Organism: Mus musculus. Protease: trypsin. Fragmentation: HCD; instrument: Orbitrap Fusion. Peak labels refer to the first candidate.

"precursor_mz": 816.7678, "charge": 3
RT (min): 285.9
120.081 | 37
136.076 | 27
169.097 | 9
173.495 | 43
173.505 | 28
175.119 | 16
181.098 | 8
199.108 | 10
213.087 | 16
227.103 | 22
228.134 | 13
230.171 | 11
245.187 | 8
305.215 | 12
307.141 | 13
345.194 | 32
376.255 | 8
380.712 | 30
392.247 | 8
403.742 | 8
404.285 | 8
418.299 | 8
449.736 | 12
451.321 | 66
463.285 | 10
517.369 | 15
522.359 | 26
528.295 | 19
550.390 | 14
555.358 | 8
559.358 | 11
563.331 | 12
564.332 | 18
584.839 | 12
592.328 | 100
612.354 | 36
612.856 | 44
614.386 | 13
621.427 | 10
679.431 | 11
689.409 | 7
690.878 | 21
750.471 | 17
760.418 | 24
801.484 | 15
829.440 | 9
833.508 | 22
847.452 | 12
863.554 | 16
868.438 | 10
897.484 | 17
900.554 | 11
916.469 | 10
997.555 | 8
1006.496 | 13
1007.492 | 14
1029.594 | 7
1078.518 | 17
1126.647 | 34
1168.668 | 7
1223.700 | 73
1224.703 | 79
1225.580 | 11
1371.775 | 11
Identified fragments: y1 at 175.119; y5 at 559.358; y7 at 801.484; y8 at 900.554; y9 at 1029.594; y10 at 1126.647; y11 at 1223.700; y11++ at 612.354; b1 at 392.247; b2 at 463.285; b3 at 592.328; b5 at 760.418; b6 at 847.452; b8 at 1078.518; b9 at 1225.580; b6-H2O at 829.440; a3 at 564.332; imm. F at 120.081; whole tag at 305.215; y11++ isotope at 612.856; y11 isotope at 1224.703
Peptide: [+304.2071]-SAEPASC[+57.0215]AFPPEVLESLALR
Confidence in the match: secure
Modified residues: a TMTpro tag on the N-terminus and carbamidomethylation on C7 | Elemental formula: C102[13C]7H175N25[15N]2O34S | Theoretical neutral mass: 2447.2691 Da | Error: +5.1 ppm | Explained intensity: 46% | Cleavages seen: 13 of 19 | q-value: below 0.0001 | Protein's organism: Mus musculus | Measured neutral mass: 2447.282 Da | Stretches of unproven order: P4-A5, C7-A8, L14-E15, S16-L19